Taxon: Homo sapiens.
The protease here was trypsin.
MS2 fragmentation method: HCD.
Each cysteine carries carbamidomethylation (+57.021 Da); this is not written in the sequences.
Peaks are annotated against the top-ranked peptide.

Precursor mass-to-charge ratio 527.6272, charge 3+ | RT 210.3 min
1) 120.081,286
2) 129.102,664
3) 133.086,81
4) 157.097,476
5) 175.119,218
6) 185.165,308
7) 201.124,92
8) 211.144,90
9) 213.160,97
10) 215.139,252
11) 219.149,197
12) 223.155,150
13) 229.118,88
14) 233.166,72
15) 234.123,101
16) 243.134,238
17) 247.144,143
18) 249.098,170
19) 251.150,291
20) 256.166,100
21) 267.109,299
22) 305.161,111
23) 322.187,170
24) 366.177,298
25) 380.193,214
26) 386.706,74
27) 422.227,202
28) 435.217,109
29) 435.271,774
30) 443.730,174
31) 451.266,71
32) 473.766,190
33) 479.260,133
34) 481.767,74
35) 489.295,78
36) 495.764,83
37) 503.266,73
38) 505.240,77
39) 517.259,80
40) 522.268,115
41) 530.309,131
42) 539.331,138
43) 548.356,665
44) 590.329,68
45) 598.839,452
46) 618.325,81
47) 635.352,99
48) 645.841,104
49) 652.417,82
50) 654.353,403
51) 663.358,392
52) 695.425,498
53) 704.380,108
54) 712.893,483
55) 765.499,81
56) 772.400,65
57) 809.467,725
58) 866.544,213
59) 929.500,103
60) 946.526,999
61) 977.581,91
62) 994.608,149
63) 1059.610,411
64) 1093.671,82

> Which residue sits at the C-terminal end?
The residue is arginine (R).

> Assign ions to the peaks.
175.119: y1, 322.187: y2, 435.271: y3, 548.356: y4, 695.425: y5, 809.467: y6, 946.526: y7, 473.766: y7 2+, 1059.610: y8, 530.309: y8 2+, 598.839: y9 2+, 663.358: y10 2+, 712.893: y11 2+, 157.097: b1, 256.166: b2, 522.268: b4, 635.352: b5, 386.706: b6 2+, 443.730: b7 2+, 305.161: y2-NH3, 929.500: y7-NH3, 590.329: y9-NH3 2+, 654.353: y10-H2O 2+, 704.380: y11-NH3 2+, 435.217: b7-NH3 2+, 129.102: a1, 201.124: VE-CO internal, 223.155: HL-CO internal, 229.118: VE internal, 249.098: EH-H2O internal, 251.150: HL internal, 267.109: EH internal, 366.177: VEH internal, 380.193: EHL internal, 479.260: VEHL internal, 120.081: immonium F

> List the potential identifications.
[Carbamyl]-LVEHLHNFILFR
Conf.: very high
Apparently also in the isolation window: IEVFVQTLLHLAAK [z=3] - 243.134: b2, 539.331: y5, 652.417: y6, 765.499: y7, 866.544: y8, 994.608: y9, 1093.671: y10